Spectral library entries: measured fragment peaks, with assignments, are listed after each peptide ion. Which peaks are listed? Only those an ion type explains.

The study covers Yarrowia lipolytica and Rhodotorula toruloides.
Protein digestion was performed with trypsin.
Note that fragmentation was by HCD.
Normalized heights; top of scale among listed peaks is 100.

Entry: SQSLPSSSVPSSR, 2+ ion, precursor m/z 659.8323
175.118 3 y1
198.087 3 b2-H2O
199.071 5 b2-NH3
201.123 3 int SL
216.097 49 b2
285.119 58 b3-H2O
303.129 33 b3
388.218 4 a4
398.203 24 b4-H2O
416.213 5 b4
429.210 3 y4-NH3
446.235 21 y4
452.230 7 y9^2
545.303 3 y5
632.338 4 y6
719.365 4 y7
806.399 6 y8
903.451 100 y9
1016.531 3 y10
1103.564 9 y11
How sure: 0.99